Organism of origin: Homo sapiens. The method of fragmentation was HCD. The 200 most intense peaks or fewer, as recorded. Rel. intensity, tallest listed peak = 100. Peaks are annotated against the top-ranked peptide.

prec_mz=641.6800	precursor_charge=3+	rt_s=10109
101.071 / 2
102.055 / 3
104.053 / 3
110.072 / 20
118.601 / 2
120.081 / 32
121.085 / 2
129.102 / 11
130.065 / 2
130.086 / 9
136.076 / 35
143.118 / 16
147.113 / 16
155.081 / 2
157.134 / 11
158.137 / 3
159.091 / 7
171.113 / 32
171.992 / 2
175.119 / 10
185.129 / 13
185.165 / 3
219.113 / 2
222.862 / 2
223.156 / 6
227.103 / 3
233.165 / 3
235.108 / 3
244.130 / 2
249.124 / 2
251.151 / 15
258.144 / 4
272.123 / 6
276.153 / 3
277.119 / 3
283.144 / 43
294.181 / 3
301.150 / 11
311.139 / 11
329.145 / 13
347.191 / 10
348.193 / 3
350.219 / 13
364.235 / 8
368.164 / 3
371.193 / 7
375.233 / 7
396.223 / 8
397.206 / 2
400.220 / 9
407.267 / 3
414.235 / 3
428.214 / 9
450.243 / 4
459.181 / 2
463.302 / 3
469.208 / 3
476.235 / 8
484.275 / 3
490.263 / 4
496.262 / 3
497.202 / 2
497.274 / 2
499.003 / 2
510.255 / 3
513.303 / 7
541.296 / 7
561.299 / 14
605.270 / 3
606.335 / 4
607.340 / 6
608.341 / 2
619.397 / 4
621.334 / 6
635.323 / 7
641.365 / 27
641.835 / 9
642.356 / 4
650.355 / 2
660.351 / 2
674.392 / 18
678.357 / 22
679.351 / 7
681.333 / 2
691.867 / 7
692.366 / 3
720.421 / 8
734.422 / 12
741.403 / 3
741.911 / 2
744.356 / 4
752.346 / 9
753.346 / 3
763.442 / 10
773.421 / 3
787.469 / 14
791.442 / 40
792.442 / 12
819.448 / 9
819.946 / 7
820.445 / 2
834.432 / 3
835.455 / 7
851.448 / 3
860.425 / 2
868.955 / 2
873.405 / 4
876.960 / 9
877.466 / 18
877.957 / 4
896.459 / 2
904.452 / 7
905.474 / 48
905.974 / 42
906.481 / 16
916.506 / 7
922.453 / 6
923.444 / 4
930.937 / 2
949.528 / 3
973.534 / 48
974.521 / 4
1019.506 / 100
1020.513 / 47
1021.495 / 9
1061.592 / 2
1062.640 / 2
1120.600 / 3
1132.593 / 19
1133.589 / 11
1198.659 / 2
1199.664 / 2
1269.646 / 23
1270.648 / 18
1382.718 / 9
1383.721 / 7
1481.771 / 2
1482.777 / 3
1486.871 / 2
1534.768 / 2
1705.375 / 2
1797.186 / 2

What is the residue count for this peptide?
18 amino acid residues.

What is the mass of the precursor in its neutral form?
1922.018 Da = 3 × (m/z − 1.00728).

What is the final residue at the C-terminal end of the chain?
Residue: lysine (K).

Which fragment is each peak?
147.113	y1
276.153	y2
347.191	y3
476.235	y4
605.270	y5
752.346	y6
922.453	y8
1019.506	y9
510.255	y9 2+
1132.593	y10
1269.646	y11
635.323	y11 2+
1382.718	y12
691.867	y12 2+
741.403	y13 2+
819.448	y15 2+
876.960	y16 2+
905.474	y17 2+
171.113	b2
541.296	b6
791.442	b8
396.223	b8 2+
129.102	y1-H2O
130.086	y1-NH3
368.164	y6-NH3 2+
904.452	y8-H2O
896.459	y17-H2O 2+
773.421	b8-H2O
143.118	a2
258.144	a3
513.303	a6
763.442	a8
155.081	int PG
223.156	int IH-CO
249.124	int FE-CO
251.151	int IH
272.123	int N(+0.98)GV
277.119	int FE
329.145	int GN(+0.98)GV
350.219	int VIH
364.235	int IHL
371.193	int N(+0.98)GVV
463.302	int VIHL
102.055	imm E
110.072	imm H
120.081	imm F
121.085	imm F isotope
348.193	y3 isotope
692.366	y12 2+ isotope
741.911	y13 2+ isotope
753.346	y6 isotope
792.442	b8 isotope
819.946	y15 2+ isotope
820.445	y15 2+ 2nd isotope
877.466	y16 2+ isotope
905.974	y17 2+ isotope
906.481	y17 2+ 2nd isotope
1020.513	y9 isotope
1133.589	y10 isotope
1270.648	y11 isotope
1383.721	y12 isotope

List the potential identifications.
IGN(+0.98)GVVIHLPGLFEEAEK
ID confidence: 99%

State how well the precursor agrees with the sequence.
The calculated m/z comes out at 641.6789, for an error of +1.7 ppm.

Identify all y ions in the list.
y1, y2, y3, y4, y5, y6, y8, y9, y10, y11, y12, y13, y15, y16 and y17.

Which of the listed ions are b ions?
b2, b6 and b8.

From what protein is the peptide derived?
Adenylosuccinate synthetase isozyme 2 (ADSS2, P30520), residues 95 to 112 (other genes whose proteins hold it: 1).